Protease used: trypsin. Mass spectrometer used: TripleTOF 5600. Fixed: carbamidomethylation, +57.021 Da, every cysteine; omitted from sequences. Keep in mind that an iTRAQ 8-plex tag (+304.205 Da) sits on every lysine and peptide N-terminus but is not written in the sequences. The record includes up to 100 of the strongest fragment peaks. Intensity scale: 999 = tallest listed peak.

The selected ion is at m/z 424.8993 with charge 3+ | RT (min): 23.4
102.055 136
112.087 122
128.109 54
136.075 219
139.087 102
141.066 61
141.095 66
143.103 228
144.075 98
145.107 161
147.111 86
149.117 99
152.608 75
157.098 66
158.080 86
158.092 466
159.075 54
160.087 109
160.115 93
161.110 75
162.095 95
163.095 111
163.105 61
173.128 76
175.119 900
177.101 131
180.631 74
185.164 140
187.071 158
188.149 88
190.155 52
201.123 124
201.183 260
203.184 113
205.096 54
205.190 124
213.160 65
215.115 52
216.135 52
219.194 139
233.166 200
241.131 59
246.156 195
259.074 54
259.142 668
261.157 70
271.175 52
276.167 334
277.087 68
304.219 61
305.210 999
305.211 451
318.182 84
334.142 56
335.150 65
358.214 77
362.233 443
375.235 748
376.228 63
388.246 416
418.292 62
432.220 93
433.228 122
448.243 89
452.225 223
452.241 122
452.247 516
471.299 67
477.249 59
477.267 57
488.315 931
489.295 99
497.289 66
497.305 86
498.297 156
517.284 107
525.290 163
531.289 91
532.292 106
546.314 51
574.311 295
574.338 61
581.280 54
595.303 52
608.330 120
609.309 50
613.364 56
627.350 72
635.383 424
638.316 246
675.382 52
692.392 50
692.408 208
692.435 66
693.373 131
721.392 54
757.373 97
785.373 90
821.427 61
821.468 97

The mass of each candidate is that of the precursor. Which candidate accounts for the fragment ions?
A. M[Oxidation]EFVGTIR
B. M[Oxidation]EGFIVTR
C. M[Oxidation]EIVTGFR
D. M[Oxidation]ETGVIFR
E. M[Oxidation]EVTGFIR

B, which is M[Oxidation]EGFIVTR.

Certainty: secure
Assignments: 488.315 is y4+ | 175.119 is y1+ | 375.235 is y3+ | 259.142 is y2-NH3+ | 452.247 is b1+ | 158.092 is y1-NH3+ | 305.211 is cleaved tag | 635.383 is y5+ | 276.167 is y2+ | 574.311 is b3-CH4SO+ | 638.316 is b3+ | 692.408 is y6+ | 102.055 is E immonium | 112.087 is R-NH3 immonium | 821.468 is y7+ | 785.373 is b4+ | 318.182 is int(GFI) | 358.214 is y3-NH3+ | 471.299 is y4-NH3+ | 334.142 is int(EGF) | 581.280 is b2+ | 675.382 is y6-NH3+